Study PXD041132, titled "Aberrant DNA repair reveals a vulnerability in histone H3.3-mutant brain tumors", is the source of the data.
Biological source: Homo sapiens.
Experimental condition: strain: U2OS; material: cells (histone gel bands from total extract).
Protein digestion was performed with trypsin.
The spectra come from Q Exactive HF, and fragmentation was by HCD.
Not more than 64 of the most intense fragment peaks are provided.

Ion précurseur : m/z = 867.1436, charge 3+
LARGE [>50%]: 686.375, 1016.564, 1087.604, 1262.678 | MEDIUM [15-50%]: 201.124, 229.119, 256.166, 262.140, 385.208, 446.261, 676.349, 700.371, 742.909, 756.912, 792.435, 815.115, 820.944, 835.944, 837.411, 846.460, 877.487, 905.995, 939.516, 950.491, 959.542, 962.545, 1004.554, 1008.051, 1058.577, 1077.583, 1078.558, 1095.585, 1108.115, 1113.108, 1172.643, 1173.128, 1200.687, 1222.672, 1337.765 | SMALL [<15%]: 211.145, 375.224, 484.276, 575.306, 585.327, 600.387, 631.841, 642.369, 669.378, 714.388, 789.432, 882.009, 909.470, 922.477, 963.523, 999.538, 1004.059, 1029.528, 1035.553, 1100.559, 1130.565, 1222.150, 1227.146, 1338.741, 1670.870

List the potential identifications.
GVVEVTHDLQK[+56.0262]HLAGLGLTEAIDK (very likely)

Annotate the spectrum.
internal VT at 201.124; internal VE at 229.119; b3 at 256.166; y2 at 262.140; y3 at 375.224; b4 at 385.208; y4 at 446.261; b5 at 484.276; y5 at 575.306; b6 at 585.327; b11²⁺ at 631.841; y13²⁺ at 669.378; y6 at 676.349; b12²⁺ at 700.371; b13²⁺ at 756.912; y7 at 789.432; b14²⁺ at 792.435; y22³⁺ at 815.115; b15²⁺ at 820.944; b8 at 837.411; y8 at 846.460; b16²⁺ at 877.487; y16²⁺ at 882.009; b17²⁺ at 905.995; y17²⁺ at 939.516; b9 at 950.491; y9 at 959.542; b18²⁺ at 962.545; y10-NH3 at 999.538; b19-H2O²⁺ at 1004.059; b19-NH3²⁺ at 1004.554; y18²⁺ at 1008.051; y10 at 1016.564; y19²⁺ at 1058.577; b20²⁺ at 1077.583; b10 at 1078.558; y11 at 1087.604; y20²⁺ at 1108.115; b21²⁺ at 1113.108; y21²⁺ at 1172.643; y12 at 1200.687; y22²⁺ at 1222.150; b23²⁺ at 1227.146; b11 at 1262.678